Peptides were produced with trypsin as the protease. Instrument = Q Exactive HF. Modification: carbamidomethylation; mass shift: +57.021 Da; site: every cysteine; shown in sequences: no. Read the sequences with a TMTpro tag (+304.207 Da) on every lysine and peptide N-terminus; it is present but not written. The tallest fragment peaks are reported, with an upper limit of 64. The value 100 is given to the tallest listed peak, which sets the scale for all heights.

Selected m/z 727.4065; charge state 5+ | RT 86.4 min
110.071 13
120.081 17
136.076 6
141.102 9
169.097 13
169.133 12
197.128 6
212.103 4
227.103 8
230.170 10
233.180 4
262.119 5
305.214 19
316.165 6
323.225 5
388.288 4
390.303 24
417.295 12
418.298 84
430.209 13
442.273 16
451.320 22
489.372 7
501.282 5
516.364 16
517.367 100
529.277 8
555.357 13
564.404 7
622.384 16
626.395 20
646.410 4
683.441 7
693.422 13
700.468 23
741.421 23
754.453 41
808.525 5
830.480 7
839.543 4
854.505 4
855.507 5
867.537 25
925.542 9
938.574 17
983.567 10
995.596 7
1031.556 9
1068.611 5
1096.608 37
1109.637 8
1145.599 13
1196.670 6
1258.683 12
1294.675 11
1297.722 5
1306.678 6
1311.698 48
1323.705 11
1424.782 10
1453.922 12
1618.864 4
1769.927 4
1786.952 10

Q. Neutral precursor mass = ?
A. In daltons, 3631.996, from (m/z − 1.00728) × 5.

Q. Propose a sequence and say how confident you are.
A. HIAQLAGNSDLILPVPAFNVINGGSHAGNK, probability 0.99

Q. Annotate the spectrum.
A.
* 451.32 = y1
* 622.38 = y3
* 693.42 = y4
* 830.48 = y5
* 1031.56 = y8
* 1145.60 = y9
* 1258.68 = y10
* 1618.86 = y13
* 1786.95 = y15
* 442.27 = b1
* 555.36 = b2
* 626.40 = b3
* 754.45 = b4
* 867.54 = b5
* 938.57 = b6
* 995.60 = b7
* 1109.64 = b8
* 1196.67 = b9
* 1311.70 = b10
* 1424.78 = b11
* 1769.93 = y15-NH3
* 1096.61 = y19-NH3 2+
* 1294.68 = b10-NH3
* 839.54 = a5
* 141.10 = internal PA-CO
* 169.10 = internal PA
* 169.13 = internal PV-CO
* 197.13 = internal PV
* 262.12 = internal FN
* 316.17 = internal PAF
* 430.21 = internal PAFN
* 529.28 = internal PAFNV
* 110.07 = imm H
* 120.08 = imm F
* 305.21 = tag ion

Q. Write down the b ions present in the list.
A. b1, b2, b3, b4, b5, b6, b7, b8, b9, b10 and b11.

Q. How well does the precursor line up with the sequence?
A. The calculated m/z comes out at 727.4090, for an error of -3.4 ppm.

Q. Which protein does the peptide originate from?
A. Gamma-enolase (Eno2, P07323), residues 133 to 162.

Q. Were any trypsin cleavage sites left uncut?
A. None.